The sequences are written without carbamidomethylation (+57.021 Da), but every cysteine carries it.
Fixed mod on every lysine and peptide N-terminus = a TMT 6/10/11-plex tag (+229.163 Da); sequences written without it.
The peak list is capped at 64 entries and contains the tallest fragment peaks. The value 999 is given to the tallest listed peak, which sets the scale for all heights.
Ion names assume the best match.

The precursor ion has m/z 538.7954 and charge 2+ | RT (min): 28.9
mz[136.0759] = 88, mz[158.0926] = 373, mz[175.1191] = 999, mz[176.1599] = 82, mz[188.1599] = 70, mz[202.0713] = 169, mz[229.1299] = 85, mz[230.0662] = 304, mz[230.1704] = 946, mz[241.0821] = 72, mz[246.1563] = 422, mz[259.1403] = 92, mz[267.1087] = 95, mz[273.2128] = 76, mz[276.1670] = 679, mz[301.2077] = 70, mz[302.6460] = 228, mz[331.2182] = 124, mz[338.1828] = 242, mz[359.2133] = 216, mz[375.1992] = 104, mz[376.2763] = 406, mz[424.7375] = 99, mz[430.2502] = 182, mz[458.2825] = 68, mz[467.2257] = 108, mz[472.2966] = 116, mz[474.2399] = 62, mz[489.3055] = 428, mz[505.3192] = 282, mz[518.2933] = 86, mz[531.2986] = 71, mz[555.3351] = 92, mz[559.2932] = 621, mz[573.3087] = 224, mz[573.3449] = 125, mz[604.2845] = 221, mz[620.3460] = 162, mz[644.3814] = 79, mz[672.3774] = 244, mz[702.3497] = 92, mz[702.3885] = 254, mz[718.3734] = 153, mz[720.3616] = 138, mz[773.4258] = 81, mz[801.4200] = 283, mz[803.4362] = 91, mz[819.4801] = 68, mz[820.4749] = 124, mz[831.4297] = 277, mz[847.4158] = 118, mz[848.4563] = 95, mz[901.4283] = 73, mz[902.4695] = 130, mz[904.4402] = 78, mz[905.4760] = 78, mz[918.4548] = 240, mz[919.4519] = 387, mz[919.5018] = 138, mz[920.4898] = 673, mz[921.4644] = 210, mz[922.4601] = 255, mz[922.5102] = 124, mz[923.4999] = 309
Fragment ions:
- y1-NH3, 158.0926
- y1, 175.1191
- tag ion, 230.1704
- y2-NH3, 259.1403
- a1, 273.2128
- y2, 276.1670
- b1, 301.2077
- b2, 430.2502
- y4, 518.2933
- a3, 531.2986
- b3, 559.2932
- a4, 644.3814
- b4, 672.3774
- a5, 773.4258
- b5, 801.4200
- b6, 902.4695
Best match: AEEIETR 90%
Modifications: only the fixed ones | Formula: C42[13C]4H78N11[15N]O17 | Calculated monoisotopic mass: 1075.5712 Da | Mass error: +4.6 ppm | Cleavages seen: 6 of 6 | Observed mass: 1075.576 Da | Residues the ladder does not order: none
Apparently also in the isolation window: EITEEAR (2+), giving y2 246.1563, y3 375.1992, b2 472.2966, b3 573.3449, b4 702.3885, y6 718.3734, b5 831.4297

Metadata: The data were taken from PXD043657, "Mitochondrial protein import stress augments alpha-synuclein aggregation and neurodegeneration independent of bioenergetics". Taxonomy: Mus musculus. Sample details: material: spinal cord, Triton X-100 insoluble fraction; extract: 0.5% Triton X-100 insoluble fraction. The proteins were cleaved with trypsin. The instrument used was Orbitrap Fusion Lumos.